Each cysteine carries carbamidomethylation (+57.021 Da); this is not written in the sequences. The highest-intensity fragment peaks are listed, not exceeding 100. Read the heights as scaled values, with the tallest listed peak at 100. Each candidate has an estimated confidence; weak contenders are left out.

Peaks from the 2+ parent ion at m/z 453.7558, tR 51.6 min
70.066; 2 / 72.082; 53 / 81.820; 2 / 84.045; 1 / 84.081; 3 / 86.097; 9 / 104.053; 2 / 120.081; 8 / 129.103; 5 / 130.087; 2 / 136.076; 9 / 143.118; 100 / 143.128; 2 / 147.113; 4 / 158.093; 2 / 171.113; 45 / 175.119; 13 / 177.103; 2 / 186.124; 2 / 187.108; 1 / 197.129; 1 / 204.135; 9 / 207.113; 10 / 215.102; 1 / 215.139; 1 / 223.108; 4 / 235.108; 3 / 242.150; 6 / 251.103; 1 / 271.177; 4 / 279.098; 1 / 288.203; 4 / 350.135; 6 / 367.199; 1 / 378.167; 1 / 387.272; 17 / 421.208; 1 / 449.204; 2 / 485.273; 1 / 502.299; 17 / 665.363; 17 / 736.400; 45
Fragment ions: 175.119 y1, 288.203 y2, 387.272 y3, 502.299 y4, 665.363 y5, 736.400 y6, 171.113 b2, 242.150 b3, 158.093 y1-NH3, 271.177 y2-NH3, 485.273 y4-NH3, 143.118 a2, 187.108 internal DV-CO, 207.113 internal AY-CO, 215.102 internal DV, 235.108 internal AY, 251.103 internal YD-CO, 279.098 internal YD, 350.135 internal AYD, 378.167 internal YDV, 449.204 internal VAYD, 72.082 immonium V, 86.097 immonium L/I, 136.076 immonium Y
Proposed peptide: AVAYDVLR
Est. probability: 99%
Alternative assignments: none
Elemental formula: C41H67N11O12; Theoretical neutral mass: 905.4971 Da; Explained intensity: 88%; Bonds covered: 6 of 7; Protein match: ATPase, MoxR family (moxR, D8DWM3); Position in protein: 294-301; Organism: Segatella baroniae; Measured neutral mass: 905.497 Da; Stretches of unproven order: A1-V2

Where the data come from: Source species: Segatella baroniae B14. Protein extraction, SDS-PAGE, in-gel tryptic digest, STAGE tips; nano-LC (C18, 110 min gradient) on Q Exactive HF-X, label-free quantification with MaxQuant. Sample conditions: strain: B14; material: cells; medium: M2-B. Digestion: trypsin. Fragmentation | HCD.